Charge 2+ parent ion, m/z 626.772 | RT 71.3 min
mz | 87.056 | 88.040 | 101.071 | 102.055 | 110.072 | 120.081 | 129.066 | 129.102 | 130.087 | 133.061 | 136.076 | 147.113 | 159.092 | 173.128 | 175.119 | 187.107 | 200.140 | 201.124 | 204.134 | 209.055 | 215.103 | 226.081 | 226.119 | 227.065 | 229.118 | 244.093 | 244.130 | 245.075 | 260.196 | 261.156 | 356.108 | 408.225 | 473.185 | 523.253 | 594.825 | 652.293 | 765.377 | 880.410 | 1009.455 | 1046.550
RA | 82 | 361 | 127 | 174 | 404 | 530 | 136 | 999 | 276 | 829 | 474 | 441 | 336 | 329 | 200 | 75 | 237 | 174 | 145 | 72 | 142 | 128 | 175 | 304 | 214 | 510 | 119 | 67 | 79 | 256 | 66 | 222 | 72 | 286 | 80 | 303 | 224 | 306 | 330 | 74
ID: DQEDLEDFNK [0.99]
Modifications: none
Calculated monoisotopic mass: 1251.5255 Da
Intensity explained: 63%
Bond coverage: 8 of 9
Residues whose order the peaks leave open: D1-Q2
Annotation: 129.102 y1-H2O, 120.081 imm. F, 244.093 b2, 147.113 y1, 88.040 a1, 1009.455 y8, 880.410 y7, 227.065 b2-NH3, 652.293 y5, 523.253 y4, 130.087 y1-NH3, 261.156 y2, 765.377 y6, 408.225 y3, 229.118 int. DL, 201.124 int. DL-CO, 102.055 imm. E, 226.081 b2-H2O, 101.071 imm. Q, 244.130 y2-NH3, 87.056 imm. N, 473.185 int. DLED, 245.075 int. ED, 356.108 b3-NH3

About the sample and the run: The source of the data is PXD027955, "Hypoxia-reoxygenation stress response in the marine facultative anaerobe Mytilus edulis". The material is from Mytilus edulis. Sample conditions: material: digestive gland mitochondria; extract: phosphoprotein enrichment; treatment: normoxic control. Proteins were subjected to digestion with trypsin. Data acquired on Q Exactive.